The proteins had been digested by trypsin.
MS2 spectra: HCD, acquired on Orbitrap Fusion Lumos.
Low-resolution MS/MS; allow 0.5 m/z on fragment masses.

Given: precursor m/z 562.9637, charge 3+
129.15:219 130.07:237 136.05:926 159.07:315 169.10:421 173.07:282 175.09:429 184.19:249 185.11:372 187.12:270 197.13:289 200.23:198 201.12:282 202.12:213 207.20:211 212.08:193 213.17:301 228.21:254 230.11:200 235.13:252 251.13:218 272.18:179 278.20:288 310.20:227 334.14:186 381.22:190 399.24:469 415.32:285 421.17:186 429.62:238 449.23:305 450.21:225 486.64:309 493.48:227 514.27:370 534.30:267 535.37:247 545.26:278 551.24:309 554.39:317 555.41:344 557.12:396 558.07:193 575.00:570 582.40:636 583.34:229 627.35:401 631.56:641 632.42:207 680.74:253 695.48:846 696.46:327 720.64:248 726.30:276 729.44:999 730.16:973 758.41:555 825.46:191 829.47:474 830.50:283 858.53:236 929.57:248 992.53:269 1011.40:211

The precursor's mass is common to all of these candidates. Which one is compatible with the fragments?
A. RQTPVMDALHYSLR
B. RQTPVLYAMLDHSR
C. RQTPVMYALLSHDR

B = RQTPVLYAMLDHSR. Matched b and y ions stand at 4 for A, 14 for B and 4 for C.

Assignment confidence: 0.99
Explained peaks: 129.15 (a1), 136.05 (imm. Y), 175.09 (y1), 200.23 (y3²⁺), 381.22 (y3-H2O), 399.24 (y3), 415.32 (y7²⁺), 514.27 (y4), 557.12 (parent-H2O³⁺), 582.40 (b5), 583.34 (b5 13C), 627.35 (y5), 695.48 (b6), 696.46 (b6 13C), 758.41 (y6), 829.47 (y7), 830.50 (y7 13C), 858.53 (b7), 929.57 (b8), 992.53 (y8)